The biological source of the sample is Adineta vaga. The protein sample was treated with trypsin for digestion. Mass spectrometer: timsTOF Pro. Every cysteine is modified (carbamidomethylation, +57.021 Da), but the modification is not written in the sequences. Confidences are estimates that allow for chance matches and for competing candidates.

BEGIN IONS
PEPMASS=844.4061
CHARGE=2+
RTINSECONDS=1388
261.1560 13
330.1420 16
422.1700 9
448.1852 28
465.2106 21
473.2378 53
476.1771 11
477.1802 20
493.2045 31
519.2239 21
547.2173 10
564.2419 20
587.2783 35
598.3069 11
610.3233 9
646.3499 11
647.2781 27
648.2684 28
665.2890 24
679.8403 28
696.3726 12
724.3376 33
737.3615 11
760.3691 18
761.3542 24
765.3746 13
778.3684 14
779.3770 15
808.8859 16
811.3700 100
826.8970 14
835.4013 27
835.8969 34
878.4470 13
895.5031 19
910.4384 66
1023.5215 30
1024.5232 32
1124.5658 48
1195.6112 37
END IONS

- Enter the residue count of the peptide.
  17 residues in total.

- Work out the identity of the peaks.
  261.16	y3 +GGK
473.24	y5 +PD
587.28	y6 +N
724.34	y7 +H
811.37	y8 +S
910.44	y9 +V
1023.52	y10 +I
1124.57	y11 +T
1195.61	y12 +A
598.31	y12^2
679.84	y13^2 +Y
765.37	y15^2 +GN
808.89	y16^2 +S
330.14	b4
493.20	b5 +Y
564.24	b6 +A
665.29	b7 +T
778.37	b8 +I
476.18	b5-NH3
547.22	b6-NH3
647.28	b7-H2O
648.27	b7-NH3
760.37	b8-H2O
761.35	b8-NH3
465.21	a5
835.40	p-H2O^2
835.90	p-NH3^2
422.17	int. SGNY
1024.52	y10 isotope

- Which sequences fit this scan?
  ASGNYATIVSHNPDGGK (99%)